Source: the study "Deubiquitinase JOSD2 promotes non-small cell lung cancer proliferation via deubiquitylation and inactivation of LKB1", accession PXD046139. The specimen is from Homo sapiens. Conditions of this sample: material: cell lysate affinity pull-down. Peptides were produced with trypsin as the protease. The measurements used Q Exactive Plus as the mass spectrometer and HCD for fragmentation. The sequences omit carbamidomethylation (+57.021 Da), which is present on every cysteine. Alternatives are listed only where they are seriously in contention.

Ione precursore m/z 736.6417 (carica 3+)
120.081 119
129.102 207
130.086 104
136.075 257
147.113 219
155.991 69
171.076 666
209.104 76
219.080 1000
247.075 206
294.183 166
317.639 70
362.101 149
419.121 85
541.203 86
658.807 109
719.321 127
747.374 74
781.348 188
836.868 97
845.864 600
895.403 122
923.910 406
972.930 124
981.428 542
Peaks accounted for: 147.113 [y1], 294.183 [y2], 781.348 [y12 2+], 845.864 [y13 2+], 895.403 [y14 2+], 923.910 [y15 2+], 981.428 [y16 2+], 247.075 [b2], 362.101 [b3], 419.121 [b4], 129.102 [y1-H2O], 130.086 [y1-NH3], 836.868 [y13-H2O 2+], 219.080 [a2], 120.081 [imm F], 136.075 [imm Y]
Interpretation: DMDGVEMDETDREVEYFK
Confidence: 90%
PTMs: none
Chemical formula: C92H138N22O37S2
Calculated mass: 2206.9035 Da
Error: -0.1 ppm
Share of listed intensity explained: 76%
Protein: Protein FAM193B (FAM193B, Q96PV7)
Position in protein: 853-870
Precursor neutral mass: 2206.903 Da
Stretches of unproven order: D1-M2, M7-Y16